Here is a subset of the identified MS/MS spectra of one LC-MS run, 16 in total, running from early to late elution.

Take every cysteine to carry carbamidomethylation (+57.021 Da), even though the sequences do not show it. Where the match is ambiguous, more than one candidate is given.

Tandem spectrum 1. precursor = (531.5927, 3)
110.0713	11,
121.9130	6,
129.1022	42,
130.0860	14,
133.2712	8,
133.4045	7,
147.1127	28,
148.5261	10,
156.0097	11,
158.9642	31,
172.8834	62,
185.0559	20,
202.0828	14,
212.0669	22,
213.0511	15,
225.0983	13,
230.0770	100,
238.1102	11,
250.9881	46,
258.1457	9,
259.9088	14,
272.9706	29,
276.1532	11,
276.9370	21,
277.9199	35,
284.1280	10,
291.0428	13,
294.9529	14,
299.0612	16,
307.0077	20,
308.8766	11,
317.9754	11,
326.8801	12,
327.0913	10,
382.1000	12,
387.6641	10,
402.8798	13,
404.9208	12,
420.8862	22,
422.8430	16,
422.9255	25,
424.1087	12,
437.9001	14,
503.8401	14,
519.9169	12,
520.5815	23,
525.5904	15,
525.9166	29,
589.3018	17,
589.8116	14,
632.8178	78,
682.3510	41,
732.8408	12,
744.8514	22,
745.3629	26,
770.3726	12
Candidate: DNVSHEHQEIKEK
Reliability: very likely
Other contenders: none found
Precursor mass error: -1.7 ppm; Share of listed intensity explained: 39%; Bond coverage: 5 of 12; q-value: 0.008
Identified fragments: y1 at 147.1127 | y2 at 276.1532 | y9++ at 589.3018 | y10++ at 632.8178 | y11++ at 682.3510 | b2 at 230.0770 | y1-H2O at 129.1022 | y1-NH3 at 130.0860 | y2-H2O at 258.1457 | b2-H2O at 212.0669 | b2-NH3 at 213.0511 | a2 at 202.0828 | p-H2O+++ at 525.5904 | p-NH3+++ at 525.9166 | immonium H at 110.0713

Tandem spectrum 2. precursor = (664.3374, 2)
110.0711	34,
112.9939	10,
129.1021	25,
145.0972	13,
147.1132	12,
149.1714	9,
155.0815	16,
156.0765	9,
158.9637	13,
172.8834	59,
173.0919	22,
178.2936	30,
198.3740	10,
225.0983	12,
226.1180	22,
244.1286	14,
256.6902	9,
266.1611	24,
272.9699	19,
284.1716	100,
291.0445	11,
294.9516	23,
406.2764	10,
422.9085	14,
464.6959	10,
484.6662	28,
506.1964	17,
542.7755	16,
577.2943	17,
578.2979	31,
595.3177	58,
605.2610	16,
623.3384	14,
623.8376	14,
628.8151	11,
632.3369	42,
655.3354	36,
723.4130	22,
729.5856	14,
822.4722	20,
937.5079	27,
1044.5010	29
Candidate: ATAM(+15.99)DVKPVDHK
Reliability: near certain
Other contenders: none found
Precursor mass error: +0.0 ppm; Share of listed intensity explained: 62%; Bond coverage: 9 of 11; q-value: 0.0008
Identified fragments: y1 at 147.1132 | y2 at 284.1716 | y5 at 595.3177 | y6 at 723.4130 | y8 at 937.5079 | y9++ at 542.7755 | y10++ at 578.2979 | y11++ at 628.8151 | b2 at 173.0919 | b3 at 244.1286 | b5 at 506.1964 | b6 at 605.2610 | b10 at 1044.5010 | y1-H2O at 129.1021 | y2-H2O at 266.1611 | b2-H2O at 155.0815 | b3-H2O at 226.1180 | a2 at 145.0972 | p-CH4SO++ at 632.3369 | p-H2O++ at 655.3354 | immonium H at 110.0711

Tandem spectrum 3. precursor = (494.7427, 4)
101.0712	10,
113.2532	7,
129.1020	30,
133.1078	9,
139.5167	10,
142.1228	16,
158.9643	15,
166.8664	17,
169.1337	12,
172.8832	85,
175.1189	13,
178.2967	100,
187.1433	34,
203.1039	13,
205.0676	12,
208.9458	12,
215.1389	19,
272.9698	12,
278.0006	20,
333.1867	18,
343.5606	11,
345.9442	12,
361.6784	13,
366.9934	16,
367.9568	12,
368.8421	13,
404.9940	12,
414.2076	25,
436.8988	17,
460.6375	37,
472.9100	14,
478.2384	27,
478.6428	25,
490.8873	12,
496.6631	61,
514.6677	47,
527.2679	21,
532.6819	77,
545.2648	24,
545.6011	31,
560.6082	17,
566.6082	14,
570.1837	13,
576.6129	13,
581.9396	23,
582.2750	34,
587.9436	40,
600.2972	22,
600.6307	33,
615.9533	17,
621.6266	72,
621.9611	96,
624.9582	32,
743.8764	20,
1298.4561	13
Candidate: LTEM(+15.99)SKDSLQGDKGHASR
Reliability: very likely
Other contenders: none found
Precursor mass error: -0.6 ppm; Share of listed intensity explained: 26%; Bond coverage: 7 of 17; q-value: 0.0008
Identified fragments: y1 at 175.1189 | y3 at 333.1867 | y5 at 527.2679 | y8++ at 414.2076 | y9++ at 478.2384 | y16+++ at 587.9436 | y17+++ at 621.6266 | b2 at 215.1389 | a2 at 187.1433 | immonium Q at 101.0712 | y17+++ isotope at 621.9611

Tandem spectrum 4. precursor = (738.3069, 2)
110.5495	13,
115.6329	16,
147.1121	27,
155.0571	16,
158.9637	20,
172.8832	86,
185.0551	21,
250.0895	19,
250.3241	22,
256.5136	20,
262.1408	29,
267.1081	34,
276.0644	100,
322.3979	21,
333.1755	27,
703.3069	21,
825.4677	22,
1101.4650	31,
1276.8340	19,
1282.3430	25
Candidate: CDVSDNHSEVADK
Reliability: very likely
Other contenders: none found
Precursor mass error: -0.1 ppm; Share of listed intensity explained: 36%; Bond coverage: 5 of 12; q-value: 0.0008
Identified fragments: y1 at 147.1121 | y2 at 262.1408 | y3 at 333.1755 | y10 at 1101.4650 | b2 at 276.0644

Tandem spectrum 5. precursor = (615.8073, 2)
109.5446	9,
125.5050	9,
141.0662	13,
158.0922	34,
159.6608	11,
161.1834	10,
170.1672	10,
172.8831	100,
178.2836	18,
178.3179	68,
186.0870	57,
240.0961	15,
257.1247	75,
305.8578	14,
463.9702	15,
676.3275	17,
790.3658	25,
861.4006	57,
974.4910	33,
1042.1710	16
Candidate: NAALANAQSENK
Reliability: very likely
Other contenders: none found
Precursor mass error: +0.0 ppm; Share of listed intensity explained: 52%; Bond coverage: 5 of 11; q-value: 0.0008
Identified fragments: y6 at 676.3275 | y7 at 790.3658 | y8 at 861.4006 | y9 at 974.4910 | b2 at 186.0870 | b3 at 257.1247 | b3-NH3 at 240.0961 | a2 at 158.0922

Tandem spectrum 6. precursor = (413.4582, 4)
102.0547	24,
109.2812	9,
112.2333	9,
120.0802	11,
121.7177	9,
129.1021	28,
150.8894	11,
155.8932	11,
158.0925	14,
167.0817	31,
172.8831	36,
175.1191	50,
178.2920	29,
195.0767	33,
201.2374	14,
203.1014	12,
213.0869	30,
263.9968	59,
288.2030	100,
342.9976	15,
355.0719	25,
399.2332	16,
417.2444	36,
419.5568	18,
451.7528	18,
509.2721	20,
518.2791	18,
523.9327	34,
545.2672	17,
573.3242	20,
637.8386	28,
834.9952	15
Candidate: QM(+15.99)TEKDREVTEIR
Reliability: near certain
Other contenders: none found
Precursor mass error: -0.4 ppm; Share of listed intensity explained: 41%; Bond coverage: 7 of 12; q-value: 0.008
Identified fragments: y1 at 175.1191 | y2 at 288.2030 | y3 at 417.2444 | y7++ at 451.7528 | y8++ at 509.2721 | y9++ at 573.3242 | y10++ at 637.8386 | y1-NH3 at 158.0925 | y3-H2O at 399.2332 | immonium E at 102.0547

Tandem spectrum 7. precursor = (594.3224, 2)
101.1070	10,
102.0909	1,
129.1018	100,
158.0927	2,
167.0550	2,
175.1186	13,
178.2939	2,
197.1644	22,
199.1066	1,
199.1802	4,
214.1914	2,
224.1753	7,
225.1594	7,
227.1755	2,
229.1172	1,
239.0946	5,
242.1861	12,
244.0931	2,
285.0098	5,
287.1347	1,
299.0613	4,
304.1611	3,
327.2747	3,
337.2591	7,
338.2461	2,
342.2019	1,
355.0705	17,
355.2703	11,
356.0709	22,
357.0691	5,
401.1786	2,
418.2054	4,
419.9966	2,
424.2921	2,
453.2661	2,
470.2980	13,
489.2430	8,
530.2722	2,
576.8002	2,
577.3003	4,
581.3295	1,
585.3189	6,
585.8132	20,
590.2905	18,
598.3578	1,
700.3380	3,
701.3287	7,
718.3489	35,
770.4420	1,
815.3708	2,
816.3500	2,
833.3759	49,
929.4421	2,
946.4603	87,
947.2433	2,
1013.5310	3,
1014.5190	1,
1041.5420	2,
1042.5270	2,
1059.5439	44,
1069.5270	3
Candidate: KLLDQTANER
Reliability: near certain
Other contenders: none found
Precursor mass error: -0.3 ppm; Share of listed intensity explained: 67%; Bond coverage: 9 of 9; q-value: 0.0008
Identified fragments: y1 at 175.1186 | y2 at 304.1611 | y3 at 418.2054 | y4 at 489.2430 | y5 at 590.2905 | y6 at 718.3489 | y7 at 833.3759 | y8 at 946.4603 | y9 at 1059.5439 | y9++ at 530.2722 | b2 at 242.1861 | b3 at 355.2703 | b4 at 470.2980 | b5 at 598.3578 | b7 at 770.4420 | b9 at 1013.5310 | y1-NH3 at 158.0927 | y2-NH3 at 287.1347 | y3-NH3 at 401.1786 | y6-H2O at 700.3380 | y6-NH3 at 701.3287 | y7-H2O at 815.3708 | y7-NH3 at 816.3500 | y8-NH3 at 929.4421 | y9-H2O at 1041.5420 | y9-NH3 at 1042.5270 | b2-H2O at 224.1753 | b2-NH3 at 225.1594 | b3-H2O at 337.2591 | b3-NH3 at 338.2461 | b5-NH3 at 581.3295 | a1 at 101.1070 | a2 at 214.1914 | a3 at 327.2747 | p-H2O++ at 585.3189 | p-NH3++ at 585.8132 | LL-CO internal at 199.1802 | LL internal at 227.1755 | LD internal at 229.1172 | DQ internal at 244.0931 | LLD internal at 342.2019

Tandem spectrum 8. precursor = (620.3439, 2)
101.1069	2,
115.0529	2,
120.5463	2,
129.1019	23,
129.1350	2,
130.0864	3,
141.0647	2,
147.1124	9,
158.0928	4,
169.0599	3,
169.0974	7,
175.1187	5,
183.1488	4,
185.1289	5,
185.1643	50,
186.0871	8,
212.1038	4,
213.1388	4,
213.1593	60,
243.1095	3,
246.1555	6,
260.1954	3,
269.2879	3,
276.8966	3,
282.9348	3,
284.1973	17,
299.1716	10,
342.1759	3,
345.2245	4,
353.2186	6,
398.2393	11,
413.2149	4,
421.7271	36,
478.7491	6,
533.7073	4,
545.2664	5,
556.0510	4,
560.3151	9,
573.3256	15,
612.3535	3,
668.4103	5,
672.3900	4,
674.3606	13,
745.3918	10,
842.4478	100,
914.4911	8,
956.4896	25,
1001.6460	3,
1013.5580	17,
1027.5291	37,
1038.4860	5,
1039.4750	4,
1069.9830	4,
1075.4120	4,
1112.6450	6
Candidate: VLANPANSQVAR
Reliability: near certain
Other contenders: none found
Precursor mass error: +0.1 ppm; Share of listed intensity explained: 72%; Bond coverage: 9 of 11; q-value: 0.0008
Identified fragments: y1 at 175.1187 | y2 at 246.1555 | y3 at 345.2245 | y5 at 560.3151 | y6 at 674.3606 | y7 at 745.3918 | y8 at 842.4478 | y8++ at 421.7271 | y9 at 956.4896 | y9++ at 478.7491 | y10 at 1027.5291 | b2 at 213.1593 | b3 at 284.1973 | b4 at 398.2393 | y1-NH3 at 158.0928 | y8-NH3++ at 413.2149 | a2 at 185.1643 | PA internal at 169.0974 | LA internal at 185.1289 | AN internal at 186.0871 | NP internal at 212.1038 | LAN internal at 299.1716
Likely co-fragmented peptide: KVVNQVPESLK (2+), giving y1 at 147.1124 | y2 at 260.1954 | y5 at 573.3256 | b6 at 668.4103 | y6 at 672.3900 | y8 at 914.4911 | y9 at 1013.5580

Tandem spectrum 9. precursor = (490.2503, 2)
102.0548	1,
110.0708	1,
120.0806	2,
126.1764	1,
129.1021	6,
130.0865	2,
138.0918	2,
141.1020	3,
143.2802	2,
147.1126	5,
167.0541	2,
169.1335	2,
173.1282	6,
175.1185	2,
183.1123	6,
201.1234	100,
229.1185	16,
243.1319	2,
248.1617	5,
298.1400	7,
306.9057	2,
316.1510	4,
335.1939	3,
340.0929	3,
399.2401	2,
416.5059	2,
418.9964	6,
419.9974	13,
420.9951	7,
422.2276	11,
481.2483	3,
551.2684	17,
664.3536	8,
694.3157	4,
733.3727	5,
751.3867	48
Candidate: DLSLESSTK
Reliability: near certain
Other contenders: none found
Precursor mass error: -0.9 ppm; Share of listed intensity explained: 77%; Bond coverage: 7 of 8; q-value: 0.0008
Identified fragments: y1 at 147.1126 | y2 at 248.1617 | y3 at 335.1939 | y4 at 422.2276 | y5 at 551.2684 | y6 at 664.3536 | y7 at 751.3867 | b2 at 229.1185 | b3 at 316.1510 | y1-H2O at 129.1021 | y1-NH3 at 130.0865 | y7-H2O at 733.3727 | b3-H2O at 298.1400 | a2 at 201.1234 | p-H2O++ at 481.2483 | immonium E at 102.0548

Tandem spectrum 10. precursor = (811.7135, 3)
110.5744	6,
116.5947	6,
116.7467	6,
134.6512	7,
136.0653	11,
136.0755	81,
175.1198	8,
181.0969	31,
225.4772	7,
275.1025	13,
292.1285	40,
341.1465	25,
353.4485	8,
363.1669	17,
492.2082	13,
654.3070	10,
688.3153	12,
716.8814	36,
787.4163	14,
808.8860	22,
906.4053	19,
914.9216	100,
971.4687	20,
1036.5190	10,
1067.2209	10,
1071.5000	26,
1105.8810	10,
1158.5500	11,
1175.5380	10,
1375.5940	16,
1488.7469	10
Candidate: YQAEIPDQLAEGESDNRNQQK
Reliability: very likely
Other contenders: none found
Precursor mass error: -0.7 ppm; Share of listed intensity explained: 71%; Bond coverage: 8 of 20; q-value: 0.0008
Identified fragments: y6 at 787.4163 | y10 at 1175.5380 | y12 at 1375.5940 | y12++ at 688.3153 | y14++ at 808.8860 | y16++ at 914.9216 | y17++ at 971.4687 | y19++ at 1071.5000 | b2 at 292.1285 | b3 at 363.1669 | b4 at 492.2082 | y16-NH3++ at 906.4053 | b2-NH3 at 275.1025 | PDQ internal at 341.1465 | PDQLAE internal at 654.3070 | immonium Y at 136.0755

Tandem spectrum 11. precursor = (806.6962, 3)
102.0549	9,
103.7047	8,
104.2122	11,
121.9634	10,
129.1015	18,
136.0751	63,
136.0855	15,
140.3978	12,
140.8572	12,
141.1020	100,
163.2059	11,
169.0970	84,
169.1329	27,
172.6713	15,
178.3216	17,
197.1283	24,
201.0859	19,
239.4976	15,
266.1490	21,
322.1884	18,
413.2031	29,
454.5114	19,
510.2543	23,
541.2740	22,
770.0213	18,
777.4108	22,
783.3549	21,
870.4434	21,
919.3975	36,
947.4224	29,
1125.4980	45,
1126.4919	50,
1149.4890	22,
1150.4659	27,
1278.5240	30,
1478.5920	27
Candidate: APPVSEPVYAEESDYQDAEGHK
Reliability: very likely
Other contenders: none found
Precursor mass error: +0.4 ppm; Share of listed intensity explained: 68%; Bond coverage: 9 of 21; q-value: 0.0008
Identified fragments: y5 at 541.2740 | y8 at 947.4224 | y10 at 1149.4890 | y11 at 1278.5240 | y13 at 1478.5920 | y16++ at 919.3975 | y20++ at 1125.4980 | b2 at 169.0970 | b3 at 266.1490 | b8 at 777.4108 | y1-H2O at 129.1015 | a2 at 141.1020 | PV-CO internal at 169.1329 | PV internal at 197.1283 | AE internal at 201.0859 | PVSE internal at 413.2031 | PPVSE internal at 510.2543 | immonium E at 102.0549 | immonium Y at 136.0751

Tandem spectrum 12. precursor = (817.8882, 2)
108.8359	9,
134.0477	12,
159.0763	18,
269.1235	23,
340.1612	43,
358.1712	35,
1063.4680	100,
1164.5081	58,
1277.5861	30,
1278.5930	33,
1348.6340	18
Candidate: SAAGAITPQEEEEFR
Reliability: very likely
Other contenders: none found
Precursor mass error: +2.1 ppm; Share of listed intensity explained: 94%; Bond coverage: 5 of 14; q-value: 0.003
Identified fragments: y8 at 1063.4680 | y9 at 1164.5081 | y10 at 1277.5861 | y11 at 1348.6340 | b2 at 159.0763 | b5 at 358.1712 | b4-H2O at 269.1235 | b5-H2O at 340.1612 | y10 isotope at 1278.5930

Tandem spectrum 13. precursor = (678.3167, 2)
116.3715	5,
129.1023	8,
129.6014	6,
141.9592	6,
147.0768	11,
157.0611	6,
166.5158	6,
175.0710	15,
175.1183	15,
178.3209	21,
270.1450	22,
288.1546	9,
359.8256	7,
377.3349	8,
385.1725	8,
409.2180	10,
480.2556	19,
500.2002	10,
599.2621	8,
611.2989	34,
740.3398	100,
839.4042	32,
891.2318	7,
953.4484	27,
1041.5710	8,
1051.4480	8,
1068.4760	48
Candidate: SSLDNVEMAYAR
Reliability: near certain
Other contenders: none found
Precursor mass error: +0.1 ppm; Share of listed intensity explained: 82%; Bond coverage: 9 of 11; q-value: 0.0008
Identified fragments: y1 at 175.1183 | y3 at 409.2180 | y4 at 480.2556 | y5 at 611.2989 | y6 at 740.3398 | y7 at 839.4042 | y8 at 953.4484 | y9 at 1068.4760 | b2 at 175.0710 | b3 at 288.1546 | y9-NH3 at 1051.4480 | b2-H2O at 157.0611 | b3-H2O at 270.1450 | b4-H2O at 385.1725 | b5-NH3 at 500.2002 | b6-NH3 at 599.2621 | a2 at 147.0768

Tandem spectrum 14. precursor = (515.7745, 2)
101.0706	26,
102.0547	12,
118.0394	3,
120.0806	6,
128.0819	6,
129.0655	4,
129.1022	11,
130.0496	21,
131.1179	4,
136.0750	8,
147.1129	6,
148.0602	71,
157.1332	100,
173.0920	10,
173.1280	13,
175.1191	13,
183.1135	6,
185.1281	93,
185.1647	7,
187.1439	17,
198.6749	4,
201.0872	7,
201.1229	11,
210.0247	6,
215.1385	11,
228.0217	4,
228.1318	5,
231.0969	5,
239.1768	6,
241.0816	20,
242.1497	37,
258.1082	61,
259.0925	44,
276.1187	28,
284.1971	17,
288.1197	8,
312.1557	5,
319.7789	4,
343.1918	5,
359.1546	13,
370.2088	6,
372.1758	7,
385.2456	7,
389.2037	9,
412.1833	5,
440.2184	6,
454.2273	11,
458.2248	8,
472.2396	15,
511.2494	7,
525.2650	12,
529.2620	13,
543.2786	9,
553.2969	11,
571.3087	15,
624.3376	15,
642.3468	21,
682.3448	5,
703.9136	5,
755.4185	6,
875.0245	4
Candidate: AIVTEGALQE
Reliability: near certain
Other contenders: none found
Precursor mass error: +0.2 ppm; Share of listed intensity explained: 71%; Bond coverage: 7 of 9; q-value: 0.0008
Identified fragments: y1 at 148.0602 | y2 at 276.1187 | y3 at 389.2037 | b2 at 185.1281 | b3 at 284.1971 | b4 at 385.2456 | b6 at 571.3087 | b7 at 642.3468 | y1-H2O at 130.0496 | y2-H2O at 258.1082 | y2-NH3 at 259.0925 | y3-NH3 at 372.1758 | b6-H2O at 553.2969 | b7-H2O at 624.3376 | a2 at 157.1332 | GA internal at 129.0655 | VT-CO internal at 173.1280 | VT-H2O internal at 183.1135 | VT internal at 201.1229 | TE internal at 231.0969 | LQ internal at 242.1497 | TEG internal at 288.1197 | TEGA internal at 359.1546 | GALQ internal at 370.2088 | immonium Q at 101.0706 | immonium E at 102.0547

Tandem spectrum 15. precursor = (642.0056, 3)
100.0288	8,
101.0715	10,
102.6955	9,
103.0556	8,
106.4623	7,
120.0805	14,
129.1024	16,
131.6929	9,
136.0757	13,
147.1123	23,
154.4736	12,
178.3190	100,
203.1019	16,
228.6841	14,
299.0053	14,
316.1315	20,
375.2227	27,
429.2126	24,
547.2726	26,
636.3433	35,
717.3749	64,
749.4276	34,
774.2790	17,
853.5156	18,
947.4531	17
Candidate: QGHTLVLLDTEGLGDVEK
Reliability: very likely
Other contenders: none found
Precursor mass error: +0.0 ppm; Share of listed intensity explained: 42%; Bond coverage: 6 of 17; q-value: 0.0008
Identified fragments: y1 at 147.1123 | y3 at 375.2227 | y5 at 547.2726 | y7 at 717.3749 | b6 at 636.3433 | b7 at 749.4276 | y1-H2O at 129.1024 | a1 at 101.0715

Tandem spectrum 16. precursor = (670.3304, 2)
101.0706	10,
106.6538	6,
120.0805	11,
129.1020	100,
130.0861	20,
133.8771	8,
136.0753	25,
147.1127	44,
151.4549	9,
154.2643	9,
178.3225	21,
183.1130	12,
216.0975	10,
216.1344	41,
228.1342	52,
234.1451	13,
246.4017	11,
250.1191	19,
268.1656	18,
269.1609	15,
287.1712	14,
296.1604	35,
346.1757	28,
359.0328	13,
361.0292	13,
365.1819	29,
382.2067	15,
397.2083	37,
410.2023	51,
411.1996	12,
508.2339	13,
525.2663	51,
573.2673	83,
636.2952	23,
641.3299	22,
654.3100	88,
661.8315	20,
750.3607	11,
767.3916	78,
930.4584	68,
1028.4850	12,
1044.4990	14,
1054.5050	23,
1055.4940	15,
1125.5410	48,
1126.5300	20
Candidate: (-17.03)-QALNYLEQSYK
Reliability: near certain
Other contenders: none found
Precursor mass error: +0.5 ppm; Share of listed intensity explained: 65%; Bond coverage: 7 of 10; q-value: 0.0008
Identified fragments: y1 at 147.1127 | y3 at 397.2083 | y4 at 525.2663 | y5 at 654.3100 | y6 at 767.3916 | y7 at 930.4584 | y8 at 1044.4990 | b3 at 296.1604 | b4 at 410.2023 | b5 at 573.2673 | y1-H2O at 129.1020 | y1-NH3 at 130.0861 | y5-H2O at 636.2952 | y6-NH3 at 750.3607 | a3 at 268.1656 | a4 at 382.2067 | QS internal at 216.0975 | LN internal at 228.1342 | immonium Q at 101.0706 | immonium Y at 136.0753

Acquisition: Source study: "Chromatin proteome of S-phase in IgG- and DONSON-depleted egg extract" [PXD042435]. Taxonomy: Xenopus laevis. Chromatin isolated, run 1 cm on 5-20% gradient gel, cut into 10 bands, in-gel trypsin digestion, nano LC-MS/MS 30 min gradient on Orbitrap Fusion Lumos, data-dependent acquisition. The sample: material: egg extract replicating chromatin; fraction: band 07. Enzyme used for proteolysis: trypsin. The instrument was Orbitrap Fusion Lumos.